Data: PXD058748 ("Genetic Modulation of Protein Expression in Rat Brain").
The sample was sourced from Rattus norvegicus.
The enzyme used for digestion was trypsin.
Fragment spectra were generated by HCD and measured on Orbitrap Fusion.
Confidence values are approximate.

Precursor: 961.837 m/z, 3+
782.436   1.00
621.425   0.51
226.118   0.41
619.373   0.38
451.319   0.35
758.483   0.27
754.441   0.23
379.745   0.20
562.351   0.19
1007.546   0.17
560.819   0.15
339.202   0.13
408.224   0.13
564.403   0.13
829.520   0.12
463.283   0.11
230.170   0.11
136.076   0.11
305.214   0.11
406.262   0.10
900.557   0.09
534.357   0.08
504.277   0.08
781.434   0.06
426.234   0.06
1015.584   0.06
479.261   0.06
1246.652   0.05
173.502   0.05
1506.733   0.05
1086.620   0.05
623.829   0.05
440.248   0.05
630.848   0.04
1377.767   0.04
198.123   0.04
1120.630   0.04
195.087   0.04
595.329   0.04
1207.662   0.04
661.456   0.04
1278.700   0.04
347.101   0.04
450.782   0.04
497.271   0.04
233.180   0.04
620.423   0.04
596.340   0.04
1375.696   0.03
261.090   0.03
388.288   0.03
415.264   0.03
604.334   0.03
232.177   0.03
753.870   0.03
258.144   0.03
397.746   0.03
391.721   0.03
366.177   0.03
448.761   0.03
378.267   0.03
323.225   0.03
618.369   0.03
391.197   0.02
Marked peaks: b5 782.436, y3 621.425, int PQ 226.118, b4 619.373, y1 451.319, y4 758.483, a5 754.441, y4++ 379.745, b3 562.351, b7 1007.546, int PQL 339.202, y2 564.403, y5 829.520, b2 463.283, Imm-Y 136.076, tag ion 305.214, b1 406.262, y6 900.557, a3 534.357, int PQLS 426.234, y7 1015.584, y9 1246.652, y11 1506.733, y8 1086.620, y9++ 623.829, b11 1377.767, int PQ-CO 198.123, b8 1120.630, int HG 195.087, b9 1207.662, b10 1278.700, int C(cam)AD 347.101, y6++ 450.782, int PQLSA 497.271, int PQLSAV 596.340, y10 1375.696, int ME 261.090, y5++ 415.264, y11++ 753.870, int SAV 258.144, a1 378.267
Putative peptide: (tmtpro)-TGVGYPQLSAVMEC(cam)ADAAHGLK(tmtpro) [secure]
Molecular formula: C113[13C]14H205N29[15N]4O38S2; Theoretical neutral mass: 2882.4916 Da; Cleavages seen: 20 of 21; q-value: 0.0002; Protein match: GMP reductase (Gmpr2, A0A0G2JX25); Position in protein: 192-213; Protein's organism: Rattus norvegicus; Measured neutral mass: 2882.489 Da; Order taken from the database: P6-Q7